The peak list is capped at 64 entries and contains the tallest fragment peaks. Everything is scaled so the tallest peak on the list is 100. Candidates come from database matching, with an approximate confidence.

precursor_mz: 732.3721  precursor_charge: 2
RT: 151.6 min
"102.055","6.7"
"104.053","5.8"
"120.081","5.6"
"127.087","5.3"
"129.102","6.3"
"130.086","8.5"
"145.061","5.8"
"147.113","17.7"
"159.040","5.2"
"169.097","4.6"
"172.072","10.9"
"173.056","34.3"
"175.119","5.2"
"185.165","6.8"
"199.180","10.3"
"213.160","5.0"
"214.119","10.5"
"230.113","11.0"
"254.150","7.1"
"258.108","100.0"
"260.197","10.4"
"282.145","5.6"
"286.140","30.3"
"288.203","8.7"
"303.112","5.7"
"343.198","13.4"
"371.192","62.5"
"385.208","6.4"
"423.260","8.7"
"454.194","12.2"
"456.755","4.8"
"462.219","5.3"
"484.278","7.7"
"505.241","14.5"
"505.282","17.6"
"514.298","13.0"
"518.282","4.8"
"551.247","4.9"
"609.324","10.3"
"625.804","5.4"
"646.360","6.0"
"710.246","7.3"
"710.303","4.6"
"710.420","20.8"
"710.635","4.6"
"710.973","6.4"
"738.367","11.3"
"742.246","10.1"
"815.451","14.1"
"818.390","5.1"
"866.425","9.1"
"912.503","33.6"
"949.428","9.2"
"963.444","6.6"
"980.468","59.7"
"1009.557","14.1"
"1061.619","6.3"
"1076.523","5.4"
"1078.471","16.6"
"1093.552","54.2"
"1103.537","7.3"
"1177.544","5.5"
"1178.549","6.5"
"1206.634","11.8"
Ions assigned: [(147.113, "y1 +K"), (260.197, "y2 +I"), (423.260, "y3 +Y"), (609.324, "y5 +GE"), (738.367, "y6 +E"), (866.425, "y7 +Q"), (980.468, "y8 +N"), (1093.552, "y9 +I"), (1206.634, "y10 +I"), (159.040, "b1 +[Carbamyl]-D"), (258.108, "b2 +V"), (371.192, "b3 +I"), (484.278, "b4 +I"), (129.102, "y1-H2O"), (130.086, "y1-NH3"), (963.444, "y8-NH3"), (1076.523, "y9-NH3"), (230.113, "a2"), (343.198, "a3"), (185.165, "internal VI-CO"), (213.160, "internal VI"), (102.055, "Imm-E")]
Putative peptide: [Carbamyl]-DVIINQEGEYIK (confident)
Molecular formula: C64H102N16O23; Calculated monoisotopic mass: 1462.7304 Da; Precursor mass error: -0.5 ppm; Explained intensity: 51%; Protein's organism: Homo sapiens

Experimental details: The biological source of the sample is Homo sapiens. Conditions of this sample: material: cells; strain: 143B.TK- and its rho0 derivative (mixed); method: SILAC labelling, Q Exactive; silac mix: rho0 cells versus parental 143B.TK- cells. Protease used: trypsin. The spectra were recorded with HCD fragmentation.